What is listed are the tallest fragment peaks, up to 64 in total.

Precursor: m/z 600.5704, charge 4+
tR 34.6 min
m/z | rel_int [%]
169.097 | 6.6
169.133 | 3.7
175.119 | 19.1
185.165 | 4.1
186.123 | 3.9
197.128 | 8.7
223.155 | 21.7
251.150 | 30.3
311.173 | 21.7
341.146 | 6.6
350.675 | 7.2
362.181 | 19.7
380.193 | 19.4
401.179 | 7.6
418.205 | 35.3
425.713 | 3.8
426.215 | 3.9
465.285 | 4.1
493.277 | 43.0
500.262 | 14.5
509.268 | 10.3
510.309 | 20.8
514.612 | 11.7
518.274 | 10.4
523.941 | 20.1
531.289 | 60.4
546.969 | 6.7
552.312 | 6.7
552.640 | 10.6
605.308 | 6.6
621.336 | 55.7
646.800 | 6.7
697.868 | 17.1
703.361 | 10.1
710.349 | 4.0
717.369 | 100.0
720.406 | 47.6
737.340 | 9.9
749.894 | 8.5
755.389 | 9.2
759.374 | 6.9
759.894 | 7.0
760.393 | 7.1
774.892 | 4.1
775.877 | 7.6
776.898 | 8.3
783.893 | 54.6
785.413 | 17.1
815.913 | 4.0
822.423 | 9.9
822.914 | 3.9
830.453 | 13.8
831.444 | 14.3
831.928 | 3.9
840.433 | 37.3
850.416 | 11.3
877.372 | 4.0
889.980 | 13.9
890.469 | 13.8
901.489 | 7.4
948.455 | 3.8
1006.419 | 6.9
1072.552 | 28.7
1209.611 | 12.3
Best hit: HIEIQVLGDK(cam)HGNALWLNER (80%); HIEIQVLGD(cam)KHGNALWLNER (5%)
From protein: Propionyl-CoA carboxylase alpha chain, mitochondrial (PCCA, P05165) | Species: Homo sapiens
Peaks accounted for, taking the likeliest candidate: y1 at 175.119, a2 at 223.155, b2 at 251.150, b5^2+ at 311.173, y5-NH3^2+ at 350.675, b3-H2O at 362.181, b3 at 380.193, y3-NH3 at 401.179, y3 at 418.205, a4 at 465.285, b4 at 493.277, b13^3+ at 500.262, b14^3+ at 523.941, y4 at 531.289, y10^2+ at 605.308, b5 at 621.336, y11^2+ at 697.868, y5 at 717.369, b6 at 720.406, b13^2+ at 749.894, y12^2+ at 755.389, y13-H2O^2+ at 774.892, b14-NH3^2+ at 776.898, y13^2+ at 783.893, b14^2+ at 785.413, y6 at 830.453, y14-NH3^2+ at 831.928, y14^2+ at 840.433, y15^2+ at 889.980, y7 at 901.489, y9 at 1072.552, y10 at 1209.611

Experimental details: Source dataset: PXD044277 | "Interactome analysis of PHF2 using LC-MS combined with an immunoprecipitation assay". Organism: Homo sapiens. Experimental condition: strain: HepG2; material: cells; genotype: overexpression of Flag/SBP-tagged PHF2; extract: streptavidin affinity pull-down; treatment: bait: Flag/SBP-PHF2. Proteolytic enzyme: trypsin. Measured on Q Exactive (HCD).